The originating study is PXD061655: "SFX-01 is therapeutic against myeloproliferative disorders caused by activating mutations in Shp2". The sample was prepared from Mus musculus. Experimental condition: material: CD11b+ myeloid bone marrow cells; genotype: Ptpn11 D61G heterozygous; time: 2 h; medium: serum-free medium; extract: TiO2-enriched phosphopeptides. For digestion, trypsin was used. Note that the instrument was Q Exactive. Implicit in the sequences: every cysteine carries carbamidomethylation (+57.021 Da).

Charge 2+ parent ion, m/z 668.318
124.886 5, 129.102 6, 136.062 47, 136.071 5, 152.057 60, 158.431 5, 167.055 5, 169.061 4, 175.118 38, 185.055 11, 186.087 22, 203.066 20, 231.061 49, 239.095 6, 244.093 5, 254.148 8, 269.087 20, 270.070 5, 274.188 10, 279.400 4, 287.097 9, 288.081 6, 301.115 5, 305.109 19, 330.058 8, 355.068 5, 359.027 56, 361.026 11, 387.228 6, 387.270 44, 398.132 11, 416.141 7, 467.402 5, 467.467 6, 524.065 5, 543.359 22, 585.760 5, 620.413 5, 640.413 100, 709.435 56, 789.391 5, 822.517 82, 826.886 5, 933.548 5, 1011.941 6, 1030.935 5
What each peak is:
- 175.118: y1
- 274.188: y2
- 387.270: y3
- 543.359: y5
- 640.413: y6
- 231.061: b2
- 288.081: b3
- 416.141: b4
- 709.435: y7-H3PO4
- 822.517: y8-H3PO4
- 270.070: b3-H2O
- 398.132: b4-H2O
- 203.066: a2
- 186.087: int. GQ
- 254.148: int. PGV
- 301.115: int. DGQ
Ranking:
#1 DDGQLS(ph)PGVLVR (very strong, 99%)
Modifications: phosphorylation on S6; Theoretical neutral mass: 1334.6231 Da; Explained intensity: 58%; Backbone bonds with an ion: 8 of 11; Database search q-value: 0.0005; Protein match: Mitogen-activated protein kinase kinase kinase kinase 1 (Map4k1, P70218); Protein's organism: Mus musculus; Order not shown by the fragments: L5-S6, G8-V9